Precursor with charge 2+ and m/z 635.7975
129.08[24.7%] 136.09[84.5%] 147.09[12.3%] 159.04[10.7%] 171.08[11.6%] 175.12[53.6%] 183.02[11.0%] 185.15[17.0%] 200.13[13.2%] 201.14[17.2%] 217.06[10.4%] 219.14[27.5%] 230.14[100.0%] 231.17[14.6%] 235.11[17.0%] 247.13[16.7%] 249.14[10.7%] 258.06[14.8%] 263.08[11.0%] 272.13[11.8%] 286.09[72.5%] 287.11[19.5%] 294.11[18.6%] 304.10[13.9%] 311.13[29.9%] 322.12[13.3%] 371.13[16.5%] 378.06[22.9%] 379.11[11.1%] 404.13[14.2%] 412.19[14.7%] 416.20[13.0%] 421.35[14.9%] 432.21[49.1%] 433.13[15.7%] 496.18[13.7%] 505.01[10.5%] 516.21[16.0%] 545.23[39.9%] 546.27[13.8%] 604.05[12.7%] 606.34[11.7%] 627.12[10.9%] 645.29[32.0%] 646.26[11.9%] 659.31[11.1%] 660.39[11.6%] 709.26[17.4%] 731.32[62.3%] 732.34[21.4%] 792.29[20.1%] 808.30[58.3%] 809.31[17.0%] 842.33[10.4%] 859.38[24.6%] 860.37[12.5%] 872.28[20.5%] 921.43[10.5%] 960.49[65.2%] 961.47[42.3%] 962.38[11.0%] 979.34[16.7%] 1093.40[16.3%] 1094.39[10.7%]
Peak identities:
  159.04 W immonium
  175.12 y1
  304.10 y2
  311.13 b2
  412.19 b3
  432.21 y3
  433.13 y3 isotope
  545.23 y4
  546.27 y4 isotope
  709.26 b5-NH3
  731.32 y5
  732.34 y5 isotope
  859.38 y6
  860.37 y6 isotope
  960.49 y7
  961.47 y7 isotope
Sequence: YM[Oxidation]TQWIQER
How sure: secure, 99%
Alternatives: none in contention
Molecular formula: C56H83N15O17S | Monoisotopic mass: 1269.5812 Da | Error: -0.6 ppm | Organism: Rattus norvegicus

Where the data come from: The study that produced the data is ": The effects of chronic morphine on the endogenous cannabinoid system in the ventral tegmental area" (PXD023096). The sample is from Rattus norvegicus. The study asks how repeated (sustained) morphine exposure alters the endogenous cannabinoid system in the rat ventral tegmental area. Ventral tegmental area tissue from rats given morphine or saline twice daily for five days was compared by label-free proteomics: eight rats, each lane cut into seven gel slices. Conditions of this sample: strain: Sprague Dawley; material: ventral tegmental area tissue; extract: RIPA lysate, SDS-PAGE in-gel trypsin digest. Instrument of acquisition: Orbitrap Fusion Lumos. The fragment scans are low resolution (about ±0.5 m/z).